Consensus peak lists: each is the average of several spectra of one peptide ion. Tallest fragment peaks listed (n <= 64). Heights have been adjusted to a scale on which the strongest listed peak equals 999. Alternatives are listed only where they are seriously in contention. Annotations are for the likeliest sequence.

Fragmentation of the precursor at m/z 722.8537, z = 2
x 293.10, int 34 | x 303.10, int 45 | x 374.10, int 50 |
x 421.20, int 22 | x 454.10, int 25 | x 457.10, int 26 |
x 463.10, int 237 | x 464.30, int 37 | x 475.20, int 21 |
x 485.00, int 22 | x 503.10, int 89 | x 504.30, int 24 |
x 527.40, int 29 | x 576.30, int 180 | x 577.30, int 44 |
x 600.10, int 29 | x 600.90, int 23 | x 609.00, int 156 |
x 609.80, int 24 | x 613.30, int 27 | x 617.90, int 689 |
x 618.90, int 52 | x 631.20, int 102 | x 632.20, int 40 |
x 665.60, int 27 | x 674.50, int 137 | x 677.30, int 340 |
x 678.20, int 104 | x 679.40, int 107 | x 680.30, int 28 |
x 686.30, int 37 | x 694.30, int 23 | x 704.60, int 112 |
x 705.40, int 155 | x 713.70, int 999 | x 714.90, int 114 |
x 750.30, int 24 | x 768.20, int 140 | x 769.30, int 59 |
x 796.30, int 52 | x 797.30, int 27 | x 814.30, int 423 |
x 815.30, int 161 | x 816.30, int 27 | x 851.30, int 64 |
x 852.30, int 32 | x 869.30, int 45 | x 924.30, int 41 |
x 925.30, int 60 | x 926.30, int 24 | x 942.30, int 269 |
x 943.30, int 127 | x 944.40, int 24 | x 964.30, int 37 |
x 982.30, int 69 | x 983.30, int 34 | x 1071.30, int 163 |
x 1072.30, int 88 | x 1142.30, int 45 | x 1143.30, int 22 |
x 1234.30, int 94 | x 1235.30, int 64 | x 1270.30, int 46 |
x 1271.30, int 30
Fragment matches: 303.10 y3, 463.10 y4, 576.30 y5, 677.30 y6, 814.30 y7, 942.30 y8, 1071.30 y9, 1234.30 y10, 617.90 y10^2, 674.50 y11^2, 374.10 b3, 503.10 b4, 631.20 b5, 768.20 b6, 869.30 b7, 982.30 b8, 1142.30 b9, 796.30 y7-18, 924.30 y8-18, 925.30 y8-17, 613.30 b5-18, 750.30 b6-18, 851.30 b7-18, 964.30 b8-18, 475.20 a4, 713.70 p-18^2, 464.30 y4 M+1, 504.30 b4 M+1, 577.30 y5 M+1, 632.20 b5 M+1, 678.20 y6 M+1, 769.30 b6 M+1, 815.30 y7 M+1, 926.30 y8-17 M+1, 943.30 y8 M+1, 983.30 b8 M+1, 1072.30 y9 M+1, 1143.30 b9 M+1, 1235.30 y10 M+1
Likeliest peptide: PLYEQHTLC[Carbamidomethyl]GAR (prob. 99%)
PTMs: carbamidomethylation on C9 | Chemical formula: C62H97N19O19S | Monoisotopic mass: 1443.6929 Da | Explained intensity: 81% | Bond coverage: 9 of 11 | Protein: Aminomethyltransferase (gcvT, P27248) | Position in protein: 6-17 | Taxon: Escherichia coli | Stretches of unproven order: G10-R12

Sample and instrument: Sample from Escherichia coli. Note that fragmentation was by CID. Expect fragment mass errors of up to 0.5 m/z.